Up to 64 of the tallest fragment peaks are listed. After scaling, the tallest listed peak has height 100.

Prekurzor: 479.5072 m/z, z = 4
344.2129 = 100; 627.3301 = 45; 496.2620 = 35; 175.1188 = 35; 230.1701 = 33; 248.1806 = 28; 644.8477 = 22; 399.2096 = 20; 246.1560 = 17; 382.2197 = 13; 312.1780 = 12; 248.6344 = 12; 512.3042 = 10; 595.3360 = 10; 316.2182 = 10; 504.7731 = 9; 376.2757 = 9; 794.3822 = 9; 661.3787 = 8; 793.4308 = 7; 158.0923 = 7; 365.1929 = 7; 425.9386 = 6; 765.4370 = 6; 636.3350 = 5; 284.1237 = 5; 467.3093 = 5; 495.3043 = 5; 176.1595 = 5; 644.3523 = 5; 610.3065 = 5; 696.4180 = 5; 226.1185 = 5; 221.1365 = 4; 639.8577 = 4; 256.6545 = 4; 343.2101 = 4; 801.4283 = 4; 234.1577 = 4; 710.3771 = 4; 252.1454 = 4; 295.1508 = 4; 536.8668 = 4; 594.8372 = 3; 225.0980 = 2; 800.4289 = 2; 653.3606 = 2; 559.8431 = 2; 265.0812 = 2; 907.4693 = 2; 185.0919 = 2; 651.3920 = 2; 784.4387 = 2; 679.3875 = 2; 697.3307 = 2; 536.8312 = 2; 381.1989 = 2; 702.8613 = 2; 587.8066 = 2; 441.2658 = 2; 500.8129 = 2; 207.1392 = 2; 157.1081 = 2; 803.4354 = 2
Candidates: {"(+229.16)-NPADPQRIPSNPSHR": 0.99}
PTMs: a TMT 6/10/11-plex tag on the N-terminus
Formula: C78[13C]4H132N27[15N]O25
Bond coverage: 12 of 14
Protein match: EGF-containing fibulin-like extracellular matrix protein 1 (EFEMP1, Q12805)
Species: Homo sapiens
Measured neutral mass: 1914.000 Da
Order not shown by the fragments: P5-R7
Peak identities:
y1-H2O: 157.1081
y1-NH3: 158.0923
y1: 175.1188
int. PS: 185.0919
int. SH: 225.0980
int. PQ: 226.1185
intact tag: 230.1701
y4++: 248.6344
int. PAD: 284.1237
y2-NH3: 295.1508
y2: 312.1780
a1: 316.2182
b1: 344.2129
y3-H2O: 381.1989
int. PQR: 382.2197
y3: 399.2096
b2: 441.2658
int. PQRI: 495.3043
y4: 496.2620
b7++: 504.7731
b3: 512.3042
y10-NH3++: 587.8066
y5: 610.3065
b4: 627.3301
y11-NH3++: 636.3350
b10-H2O++: 644.3523
y11++: 644.8477
b10++: 653.3606
int. PQRIPS: 679.3875
y6: 697.3307
b11++: 710.3771
y7: 794.3822
y8: 907.4693

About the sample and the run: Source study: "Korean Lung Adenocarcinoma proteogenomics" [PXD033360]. The biological material was derived from Homo sapiens. Recorded for this sample: material: lung tissue; clinical group: never-smoker lung adenocarcinoma without EGFR or ALK alteration; extract: tryptic peptides, high-pH reversed-phase fraction, global proteome; fraction: 6. The digest was prepared with trypsin. Fragment spectra were generated by HCD and measured on Q Exactive.